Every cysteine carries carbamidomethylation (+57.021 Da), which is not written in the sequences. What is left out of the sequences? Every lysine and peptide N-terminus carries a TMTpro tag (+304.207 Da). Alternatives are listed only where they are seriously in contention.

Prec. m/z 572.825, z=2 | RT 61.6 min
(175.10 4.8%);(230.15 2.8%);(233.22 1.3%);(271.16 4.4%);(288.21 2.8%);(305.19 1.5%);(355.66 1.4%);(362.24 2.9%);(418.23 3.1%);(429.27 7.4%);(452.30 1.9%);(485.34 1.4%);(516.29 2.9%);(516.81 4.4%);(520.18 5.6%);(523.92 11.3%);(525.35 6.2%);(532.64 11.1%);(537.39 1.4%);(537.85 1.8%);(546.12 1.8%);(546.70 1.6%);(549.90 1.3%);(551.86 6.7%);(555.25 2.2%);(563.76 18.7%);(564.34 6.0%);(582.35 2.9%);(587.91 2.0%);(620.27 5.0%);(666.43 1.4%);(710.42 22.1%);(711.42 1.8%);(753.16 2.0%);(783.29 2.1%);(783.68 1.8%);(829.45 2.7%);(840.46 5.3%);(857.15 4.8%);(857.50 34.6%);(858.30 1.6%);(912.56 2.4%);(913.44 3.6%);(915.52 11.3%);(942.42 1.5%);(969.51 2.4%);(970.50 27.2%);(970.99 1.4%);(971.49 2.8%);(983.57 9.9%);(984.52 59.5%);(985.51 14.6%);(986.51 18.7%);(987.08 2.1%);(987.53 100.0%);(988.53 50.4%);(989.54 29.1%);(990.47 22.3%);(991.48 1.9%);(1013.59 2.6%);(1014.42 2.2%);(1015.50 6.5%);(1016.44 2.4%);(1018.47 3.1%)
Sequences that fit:
#1 GYGQFIR 99%
Modifications: only the fixed ones
Explained intensity: 25%
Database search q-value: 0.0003
Source protein: Phospho-N-acetylmuramoyl-pentapeptide-transferase (mraY, A0A291Q6G7)
Residues: 30-36
Precursor neutral mass: 1143.635 Da
Order not fixed by the main ion series: none
Peak assignments: y1 at 175.10, y2-NH3 at 271.16, y2 at 288.21, b1 at 362.24, y3-NH3 at 418.23, b2 at 525.35, prec-H2O++ at 563.76, b3 at 582.35, y5 at 620.27, b4 at 710.42, b4 M+1 at 711.42, a5 at 829.45, b5-NH3 at 840.46, b5 at 857.50, b5 M+1 at 858.30, b6 at 970.50

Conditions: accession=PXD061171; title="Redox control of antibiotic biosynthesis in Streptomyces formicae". The sample was sourced from Streptomyces formicae. Sample conditions: material: whole-cell biomass; medium: SFM agar; time: 5 days growth. The digestion used trypsin. Instrument = Orbitrap Eclipse; fragmentation = CID. Fragment tolerance: 0.5 m/z.